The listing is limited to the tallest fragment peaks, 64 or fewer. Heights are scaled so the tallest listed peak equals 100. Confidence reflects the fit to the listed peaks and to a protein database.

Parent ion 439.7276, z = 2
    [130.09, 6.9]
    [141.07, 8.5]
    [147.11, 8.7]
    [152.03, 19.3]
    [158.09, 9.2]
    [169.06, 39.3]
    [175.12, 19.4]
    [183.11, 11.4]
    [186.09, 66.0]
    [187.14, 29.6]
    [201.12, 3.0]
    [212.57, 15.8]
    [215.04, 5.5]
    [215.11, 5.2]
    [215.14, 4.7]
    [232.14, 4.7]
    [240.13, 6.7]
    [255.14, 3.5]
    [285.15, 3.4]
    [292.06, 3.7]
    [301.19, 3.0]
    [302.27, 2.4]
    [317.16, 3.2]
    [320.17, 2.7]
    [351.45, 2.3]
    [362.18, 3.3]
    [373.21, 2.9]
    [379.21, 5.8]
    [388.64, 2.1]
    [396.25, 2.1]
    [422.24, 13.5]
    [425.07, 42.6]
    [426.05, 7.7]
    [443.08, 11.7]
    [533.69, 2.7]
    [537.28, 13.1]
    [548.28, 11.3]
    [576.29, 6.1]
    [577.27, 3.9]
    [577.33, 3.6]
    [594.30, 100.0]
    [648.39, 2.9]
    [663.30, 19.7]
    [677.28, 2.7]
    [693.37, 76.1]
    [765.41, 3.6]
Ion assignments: 158.09 -> a2+; 169.06 -> b2-NH3+; 175.12 -> y1+; 186.09 -> b2+; 215.11 -> y2-NH3+; 232.14 -> y2+; 285.15 -> b3+; 362.18 -> y3-NH3+; 379.21 -> y3+; 537.28 -> y5+; 576.29 -> y6-H2O+; 577.27 -> y6-NH3+; 594.30 -> y6+; 693.37 -> y7+
Peptide call: GQVGGTFGR (near certain, 99%)
Modifications: none; Precursor error: +0.0 ppm; Matched intensity: 57%; Backbone bonds with an ion: 6 of 8; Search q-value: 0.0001; Protein: DNA polymerase alpha subunit B (Pola2, P33611); Precursor neutral mass: 877.441 Da

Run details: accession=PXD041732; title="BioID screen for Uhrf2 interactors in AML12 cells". Sampled organism(s): Mus musculus. Recorded for this sample: strain: AML12; material: hepatocyte cell line cells; genotype: doxycycline-inducible Uhrf2-BioID; treatment: doxycycline + MG-132; dose: doxycycline 10 ug/ml, MG-132 5 uM; medium: DMEM, 10% FBS, 1% penicillin/streptomycin, 50 uM biotin; extract: streptavidin pull-down of biotinylated proteins. The proteins had been digested by trypsin. The instrument used was Q Exactive HF.